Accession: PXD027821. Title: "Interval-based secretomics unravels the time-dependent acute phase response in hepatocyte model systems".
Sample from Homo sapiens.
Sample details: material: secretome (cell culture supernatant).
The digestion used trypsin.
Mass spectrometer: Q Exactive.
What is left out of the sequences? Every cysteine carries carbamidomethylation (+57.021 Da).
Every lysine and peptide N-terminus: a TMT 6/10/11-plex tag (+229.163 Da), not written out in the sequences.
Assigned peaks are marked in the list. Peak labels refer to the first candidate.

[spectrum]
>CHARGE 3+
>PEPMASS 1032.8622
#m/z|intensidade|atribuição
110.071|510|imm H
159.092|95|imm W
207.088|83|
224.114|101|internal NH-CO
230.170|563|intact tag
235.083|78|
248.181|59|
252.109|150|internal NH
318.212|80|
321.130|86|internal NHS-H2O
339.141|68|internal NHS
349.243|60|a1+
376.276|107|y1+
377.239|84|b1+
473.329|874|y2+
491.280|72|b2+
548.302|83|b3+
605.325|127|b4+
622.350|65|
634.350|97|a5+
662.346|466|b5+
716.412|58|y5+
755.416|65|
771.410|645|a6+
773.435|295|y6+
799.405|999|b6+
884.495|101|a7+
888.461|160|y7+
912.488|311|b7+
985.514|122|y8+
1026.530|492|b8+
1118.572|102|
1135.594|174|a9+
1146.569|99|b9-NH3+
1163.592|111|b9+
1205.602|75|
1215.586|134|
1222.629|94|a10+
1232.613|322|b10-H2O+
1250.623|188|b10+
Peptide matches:
- FNGGGHINHSIFWTNLSPN[Deamidated]GGGEPK	firm
Mods: deamidation on N19; Elemental formula: C134[13C]8H208N36[15N]2O40; Mass error: +0.9 ppm; Bond coverage: 16 of 24; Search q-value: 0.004; Protein's organism: Homo sapiens; Observed mass: 3095.565 Da; Order not fixed by the main ion series: I11-S17, G21-E23